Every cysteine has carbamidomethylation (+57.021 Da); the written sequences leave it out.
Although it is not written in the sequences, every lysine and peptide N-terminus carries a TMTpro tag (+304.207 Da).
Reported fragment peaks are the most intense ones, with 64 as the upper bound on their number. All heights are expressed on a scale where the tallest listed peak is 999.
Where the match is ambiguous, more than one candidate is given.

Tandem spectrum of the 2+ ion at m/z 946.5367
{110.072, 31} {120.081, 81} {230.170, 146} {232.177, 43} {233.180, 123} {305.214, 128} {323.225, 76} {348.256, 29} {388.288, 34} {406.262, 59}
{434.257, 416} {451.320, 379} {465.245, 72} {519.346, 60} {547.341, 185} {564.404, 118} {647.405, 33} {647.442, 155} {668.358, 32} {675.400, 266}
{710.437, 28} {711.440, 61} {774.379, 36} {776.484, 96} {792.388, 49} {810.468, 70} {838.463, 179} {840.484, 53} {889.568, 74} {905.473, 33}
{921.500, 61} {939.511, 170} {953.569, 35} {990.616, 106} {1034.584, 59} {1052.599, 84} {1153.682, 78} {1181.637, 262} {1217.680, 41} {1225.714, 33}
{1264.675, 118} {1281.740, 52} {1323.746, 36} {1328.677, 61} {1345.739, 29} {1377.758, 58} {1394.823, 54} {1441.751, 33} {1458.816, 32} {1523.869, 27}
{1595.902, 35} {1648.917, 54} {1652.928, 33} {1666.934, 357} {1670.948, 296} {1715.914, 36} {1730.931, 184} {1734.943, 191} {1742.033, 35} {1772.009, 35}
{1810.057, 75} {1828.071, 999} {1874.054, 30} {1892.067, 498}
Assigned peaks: 305.21 tag ion; 406.26 a1; 434.26 b1; 451.32 y1; 519.35 a2; 547.34 b2; 564.40 y2; 647.41 a3; 647.44 y3-CH4SO; 675.40 b3; 711.44 y3; 776.48 y4-CH4SO; 810.47 a4; 838.46 b4; 840.48 y4; 889.57 y5-CH4SO; 921.50 b5-H2O; 939.51 b5; 953.57 y5; 990.62 y6-CH4SO; 1034.58 b6-H2O; 1052.60 b6; 1153.68 y7-CH4SO; 1181.64 b7; 1217.68 y7; 1264.68 b8-CH4SO; 1281.74 y8-CH4SO; 1328.68 b8; 1345.74 y8; 1377.76 b9-CH4SO; 1394.82 y9-CH4SO; 1441.75 b9; 1458.82 y9; 1892.07 precursor
Top candidate: EIQYTLEM(ox)IK
ID confidence: 99%
Modifications: oxidation on M8; Backbone bonds with an ion: 9 of 9; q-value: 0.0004; Observed mass: 1891.059 Da; Residues whose order the peaks leave open: none

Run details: Source species: Python bivittatus. Experimental condition: material: heart ventricle tissue; mixed: pooled feeding timepoints (TMT multiplex). The protein sample was treated with trypsin for digestion. Spectra were acquired on Q Exactive HF-X. Peaks come from MaxQuant's processed lists, in which most multiply charged fragments are given as 1+.